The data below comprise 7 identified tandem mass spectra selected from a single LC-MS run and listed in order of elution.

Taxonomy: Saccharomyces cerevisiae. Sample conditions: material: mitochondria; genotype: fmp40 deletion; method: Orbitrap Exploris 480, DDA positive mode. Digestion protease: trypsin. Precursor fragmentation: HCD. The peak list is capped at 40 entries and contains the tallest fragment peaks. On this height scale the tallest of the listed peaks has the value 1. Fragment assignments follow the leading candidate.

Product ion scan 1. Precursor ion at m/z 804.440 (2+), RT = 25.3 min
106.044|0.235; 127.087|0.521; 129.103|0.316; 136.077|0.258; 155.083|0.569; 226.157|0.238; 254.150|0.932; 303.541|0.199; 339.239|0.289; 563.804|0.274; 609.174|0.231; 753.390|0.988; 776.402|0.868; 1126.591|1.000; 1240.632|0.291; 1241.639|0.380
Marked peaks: 753.390 [y6]; 1126.591 [y9 +PLY]; 563.804 [y9(2+)]; 1240.632 [y10 +N]; 155.083 [b2 +GP]; 254.150 [b3 +V]; 129.103 [y1-H2O]; 127.087 [a2]; 226.157 [a3]; 136.077 [immonium Y]; 1241.639 [y10+i]
Interpretation: GPVINPLYPHEDKK at M+1
Match probability: 0.90
Not ruled out: none found
Order taken from the database: G1-P2, P6-Y8, P9-K14

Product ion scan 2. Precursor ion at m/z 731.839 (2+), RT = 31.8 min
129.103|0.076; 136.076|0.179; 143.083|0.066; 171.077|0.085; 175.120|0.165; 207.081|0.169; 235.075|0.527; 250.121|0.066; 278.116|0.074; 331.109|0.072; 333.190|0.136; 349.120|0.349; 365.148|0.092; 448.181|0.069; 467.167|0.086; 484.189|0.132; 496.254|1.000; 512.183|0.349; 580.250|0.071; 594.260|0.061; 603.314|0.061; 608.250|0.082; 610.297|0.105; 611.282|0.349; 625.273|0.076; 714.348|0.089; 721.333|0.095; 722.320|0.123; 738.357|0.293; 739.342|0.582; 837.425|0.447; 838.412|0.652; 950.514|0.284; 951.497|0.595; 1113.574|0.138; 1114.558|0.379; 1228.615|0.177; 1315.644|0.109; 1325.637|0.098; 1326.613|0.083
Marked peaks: 175.120 [y1 +R]; 333.190 [y3 +GT]; 496.254 [y4 +Y]; 611.282 [y5 +N[+0.9840]]; 739.342 [y6 +Q]; 838.412 [y7 +V]; 951.497 [y8 +L]; 1114.558 [y9 +Y]; 1228.615 [y10 +N]; 1315.644 [y11 +S]; 235.075 [b2 +M[+15.9949]S]; 349.120 [b3 +N]; 512.183 [b4 +Y]; 625.273 [b5 +L]; 594.260 [y5-NH3]; 721.333 [y6-H2O]; 722.320 [y6-NH3]; 171.077 [b2-CH4SO]; 331.109 [b3-H2O]; 608.250 [b5-NH3]; 207.081 [a2]; 484.189 [a4]; 250.121 [int(NY-CO)]; 278.116 [int(NY)]; 365.148 [int(SNY)]; 136.076 [immonium Y]
Interpretation: M[+15.9949]SNYLVQN[+0.9840]YGTR
Match probability: 0.98
Not ruled out: none found
Order taken from the database: G10-T11

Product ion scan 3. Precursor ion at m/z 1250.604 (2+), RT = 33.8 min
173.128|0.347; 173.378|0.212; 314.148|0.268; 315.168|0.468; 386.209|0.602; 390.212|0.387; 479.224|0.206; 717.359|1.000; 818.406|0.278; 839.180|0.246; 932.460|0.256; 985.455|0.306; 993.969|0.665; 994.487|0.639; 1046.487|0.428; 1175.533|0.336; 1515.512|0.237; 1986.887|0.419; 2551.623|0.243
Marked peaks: 390.212 [y3 +TNR]; 717.359 [y6 +PTE]; 818.406 [y7 +T]; 932.460 [y8 +N]; 1046.487 [y9 +N]; 1175.533 [y10 +E]; 993.969 [y18(2+)]; 315.168 [b3 +SLN]; 386.209 [b4 +A]; 985.455 [y18-NH3(2+)]; 173.128 [a2]; 314.148 [int(NAQ)]
Interpretation: SLNAQPLGTDNTIENNTPTETNR
Match probability: 0.90
Not ruled out: none found
Order taken from the database: S1-N3, P6-I13, P18-E20, T21-R23

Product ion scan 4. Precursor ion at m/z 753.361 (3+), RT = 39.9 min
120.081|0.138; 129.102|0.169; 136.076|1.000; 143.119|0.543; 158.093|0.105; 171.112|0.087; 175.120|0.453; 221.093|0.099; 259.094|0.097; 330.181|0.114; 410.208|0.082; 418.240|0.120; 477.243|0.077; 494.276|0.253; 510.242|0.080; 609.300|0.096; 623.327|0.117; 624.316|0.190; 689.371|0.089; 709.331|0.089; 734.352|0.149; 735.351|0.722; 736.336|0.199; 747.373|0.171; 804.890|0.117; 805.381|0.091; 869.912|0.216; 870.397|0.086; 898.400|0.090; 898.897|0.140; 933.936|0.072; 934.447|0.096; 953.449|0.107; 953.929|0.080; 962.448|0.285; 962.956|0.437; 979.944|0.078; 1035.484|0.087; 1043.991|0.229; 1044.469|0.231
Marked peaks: 418.240 [y3 +DRK]; 689.371 [y5 +RD]; 609.300 [y9(2+)]; 747.373 [y11(2+) +YI]; 804.890 [y12(2+) +D]; 933.936 [y14(2+) +EE]; 962.448 [y15(2+) +G]; 1043.991 [y16(2+) +Y]; 171.112 [b2 +GI]; 129.102 [y1-H2O]; 953.449 [y15-H2O(2+)]; 953.929 [y15-NH3(2+)]; 1035.484 [y16-NH3(2+)]; 143.119 [a2]; 221.093 [int(YG)]; 259.094 [int(EE)]; 136.076 [immonium Y]; 962.956 [y15(2+)+i]
Interpretation: GIYGEEDYILHYDRDDRK at M+1
Match probability: 0.90
Not ruled out: none found
Order taken from the database: G1-I2, Y8-I9, L10-D13, R14-D15, D16-K18

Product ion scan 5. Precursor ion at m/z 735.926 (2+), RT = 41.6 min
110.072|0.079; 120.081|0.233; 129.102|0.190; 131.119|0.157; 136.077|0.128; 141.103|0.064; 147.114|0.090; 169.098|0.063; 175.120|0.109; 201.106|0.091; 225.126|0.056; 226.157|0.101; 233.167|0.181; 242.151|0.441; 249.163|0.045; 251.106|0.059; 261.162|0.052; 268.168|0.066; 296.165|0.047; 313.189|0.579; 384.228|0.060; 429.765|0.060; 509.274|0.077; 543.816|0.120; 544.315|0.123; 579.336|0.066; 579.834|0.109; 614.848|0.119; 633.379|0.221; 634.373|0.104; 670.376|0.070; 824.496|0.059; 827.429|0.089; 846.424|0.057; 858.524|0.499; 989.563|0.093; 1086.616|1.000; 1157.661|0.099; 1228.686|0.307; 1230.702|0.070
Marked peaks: 175.120 [y1 +R]; 633.379 [y5]; 858.524 [y7 +PK]; 429.765 [y7(2+)]; 989.563 [y8 +M]; 1086.616 [y9 +P]; 543.816 [y9(2+)]; 1157.661 [y10 +A]; 579.336 [y10(2+)]; 1228.686 [y11 +A]; 614.848 [y11(2+)]; 242.151 [b2 +LQ]; 313.189 [b3 +A]; 384.228 [b4 +A]; 670.376 [y12-NH3(2+)]; 225.126 [b2-NH3]; 296.165 [b3-NH3]; 509.274 [b10-H2O(2+)]; 141.103 [int(AP-CO)]; 169.098 [int(AP)]; 226.157 [int(PK)]; 233.167 [int(LF-CO)]; 261.162 [int(LF)]; 120.081 [immonium F]; 544.315 [y9(2+)+i]; 579.834 [y10(2+)+i]
Interpretation: LQAAPMPKPTLFR at M+1
Match probability: 0.99
Not ruled out: none found
Order taken from the database: L1-Q2, P7-K8, P9-F12

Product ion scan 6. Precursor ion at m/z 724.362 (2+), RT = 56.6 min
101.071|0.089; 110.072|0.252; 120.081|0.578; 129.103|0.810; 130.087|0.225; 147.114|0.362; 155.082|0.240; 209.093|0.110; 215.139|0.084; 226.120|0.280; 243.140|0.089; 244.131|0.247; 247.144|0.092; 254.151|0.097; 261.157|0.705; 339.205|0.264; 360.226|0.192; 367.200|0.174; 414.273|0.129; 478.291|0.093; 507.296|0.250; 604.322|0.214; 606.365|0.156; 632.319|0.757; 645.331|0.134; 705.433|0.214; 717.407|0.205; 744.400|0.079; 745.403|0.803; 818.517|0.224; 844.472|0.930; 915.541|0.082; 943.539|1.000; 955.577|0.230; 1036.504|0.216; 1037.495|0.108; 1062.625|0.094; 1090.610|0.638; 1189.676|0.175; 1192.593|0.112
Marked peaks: 147.114 [y1 +K]; 744.400 [y6]; 1036.504 [y8 +YE]; 1192.593 [y10 +GV]; 645.331 [y11(2+) +P]; 129.103 [y1-H2O]; 130.087 [y1-NH3]; 120.081 [immonium F]
Interpretation: GTPGVYEYSSFLK
Match probability: 0.90
Not ruled out: none found
Order taken from the database: G1-T2, G4-V5, Y6-E7, Y8-L12

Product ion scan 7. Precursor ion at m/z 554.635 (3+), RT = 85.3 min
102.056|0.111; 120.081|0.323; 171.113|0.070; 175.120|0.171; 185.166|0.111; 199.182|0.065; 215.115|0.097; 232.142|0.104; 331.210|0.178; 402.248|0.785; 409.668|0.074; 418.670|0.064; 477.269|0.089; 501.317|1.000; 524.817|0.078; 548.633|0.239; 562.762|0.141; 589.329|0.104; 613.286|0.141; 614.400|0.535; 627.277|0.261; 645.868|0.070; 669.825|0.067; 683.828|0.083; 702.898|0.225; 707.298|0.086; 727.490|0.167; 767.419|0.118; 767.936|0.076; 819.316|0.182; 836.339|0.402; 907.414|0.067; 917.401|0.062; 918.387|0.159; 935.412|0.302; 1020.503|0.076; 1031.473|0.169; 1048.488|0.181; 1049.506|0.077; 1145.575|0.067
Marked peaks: 175.120 [y1 +R]; 232.142 [y2 +G]; 331.210 [y3 +V]; 402.248 [y4 +A]; 501.317 [y5 +V]; 614.400 [y6 +L]; 727.490 [y7 +L]; 524.817 [y10(2+) +AE[+21.9819]V]; 589.329 [y11(2+) +E]; 645.868 [y12(2+) +L]; 702.898 [y13(2+) +N]; 767.419 [y14(2+) +E]; 836.339 [b7]; 935.412 [b8 +V]; 1048.488 [b9 +L]; 215.115 [y2-NH3]; 819.316 [b7-NH3]; 917.401 [b8-H2O]; 918.387 [b8-NH3]; 1031.473 [b9-NH3]; 907.414 [a8]; 1020.503 [a9]; 548.633 [precursor-H2O(3+)]; 171.113 [int(VA)]; 477.269 [int(E[+21.9819]VLL)]; 102.056 [immonium E]
Interpretation: QENLEAEVLLVAVGR, carrying a sodium ion in place of a proton (+21.982 Da) at an undetermined site
Match probability: 0.90
Not ruled out: none found